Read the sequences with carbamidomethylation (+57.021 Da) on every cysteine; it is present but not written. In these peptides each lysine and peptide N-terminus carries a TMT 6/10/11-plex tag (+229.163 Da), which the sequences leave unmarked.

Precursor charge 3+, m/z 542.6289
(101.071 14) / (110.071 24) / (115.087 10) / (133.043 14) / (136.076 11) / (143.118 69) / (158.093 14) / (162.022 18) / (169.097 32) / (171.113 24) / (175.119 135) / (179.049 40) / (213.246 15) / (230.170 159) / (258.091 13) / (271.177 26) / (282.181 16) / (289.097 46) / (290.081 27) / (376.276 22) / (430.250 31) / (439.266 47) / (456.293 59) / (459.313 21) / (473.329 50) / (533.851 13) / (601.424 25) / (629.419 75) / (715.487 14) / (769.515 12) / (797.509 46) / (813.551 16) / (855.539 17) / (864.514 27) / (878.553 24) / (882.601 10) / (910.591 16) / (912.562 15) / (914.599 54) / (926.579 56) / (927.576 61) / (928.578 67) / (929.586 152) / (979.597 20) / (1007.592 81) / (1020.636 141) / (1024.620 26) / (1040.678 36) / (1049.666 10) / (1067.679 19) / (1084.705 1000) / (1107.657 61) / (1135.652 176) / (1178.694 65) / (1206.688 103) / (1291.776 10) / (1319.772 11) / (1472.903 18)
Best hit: AGKYEQAIQC, probability 90%
Molecular formula: C65[13C]8H118N16[15N]2O21S
Precursor error: -0.0 ppm
Share of listed intensity explained: 26%
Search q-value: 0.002
Organism: Homo sapiens
Observed mass: 1624.865 Da
Specificity: one end was not made by the enzyme
Assignments:
ion	m/z
b6	1135.652
whole tag	230.170
b7	1206.688
b5	1007.592
a7	1178.694
a6	1107.657
y2-18	289.097
y1	179.049
y2-17	290.081
b4	878.553
a5	979.597
b3	715.487
immonium Q	101.071
immonium C(cam)	133.043
b8	1319.772
immonium Y	136.076
a8	1291.776

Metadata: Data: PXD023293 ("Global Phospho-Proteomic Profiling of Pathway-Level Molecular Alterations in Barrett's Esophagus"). Taxonomy: Homo sapiens. The protein sample was treated with trypsin for digestion. The mass spectrometer used for acquisition was Q Exactive HF-X. Processing: isotope clusters collapsed and converted to charge 1; other peaks left as measured.